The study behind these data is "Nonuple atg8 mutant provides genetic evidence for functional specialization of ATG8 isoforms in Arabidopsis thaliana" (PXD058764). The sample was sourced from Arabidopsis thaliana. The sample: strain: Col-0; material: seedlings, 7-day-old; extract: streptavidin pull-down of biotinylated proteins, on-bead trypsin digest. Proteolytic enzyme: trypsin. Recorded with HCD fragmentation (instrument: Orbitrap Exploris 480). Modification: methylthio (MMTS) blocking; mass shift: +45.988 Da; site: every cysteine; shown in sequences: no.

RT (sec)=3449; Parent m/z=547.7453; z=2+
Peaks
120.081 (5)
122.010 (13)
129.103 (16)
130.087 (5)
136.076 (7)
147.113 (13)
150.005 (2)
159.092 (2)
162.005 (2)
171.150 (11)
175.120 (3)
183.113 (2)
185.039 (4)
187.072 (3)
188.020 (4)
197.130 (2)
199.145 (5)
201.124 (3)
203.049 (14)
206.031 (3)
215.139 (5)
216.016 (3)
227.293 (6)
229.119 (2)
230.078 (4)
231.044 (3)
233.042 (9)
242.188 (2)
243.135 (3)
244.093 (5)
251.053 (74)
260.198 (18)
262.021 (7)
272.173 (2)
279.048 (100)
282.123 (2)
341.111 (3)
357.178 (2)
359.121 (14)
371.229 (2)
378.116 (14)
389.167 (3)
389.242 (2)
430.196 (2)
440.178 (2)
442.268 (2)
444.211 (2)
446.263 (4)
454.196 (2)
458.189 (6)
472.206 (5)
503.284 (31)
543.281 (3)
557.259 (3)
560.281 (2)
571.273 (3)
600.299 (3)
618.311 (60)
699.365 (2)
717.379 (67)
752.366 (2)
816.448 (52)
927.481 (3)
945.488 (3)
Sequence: CEVVDGGELK, almost certain, 99%
PTMs: only the fixed ones | Calculated monoisotopic mass: 1093.4784 Da | Mass error: -2.1 ppm | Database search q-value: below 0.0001 | Order not shown by the fragments: none
Peak assignments: b2 279.048; a2 251.053; y7 717.379; y6 618.311; y8 816.448; y5 503.284; y2 260.198; y1-H2O 129.103; int(DGGE) 359.121; b3 378.116; y1 147.113; a1 122.010; int(VV-CO) 171.150; int(EL-CO) 215.139; y1-NH3 130.087; int(GGE) 244.093; int(VV) 199.145; y4 446.263; int(DGG) 230.078; y9 945.488; int(GE) 187.072; int(EV-CO) 201.124; y9-H2O 927.481; int(EL) 243.135; y6-H2O 600.299; y2-H2O 242.188; int(GGEL) 357.178; y3 389.242; int(EV) 229.119; y7-H2O 699.365; y3-H2O 371.229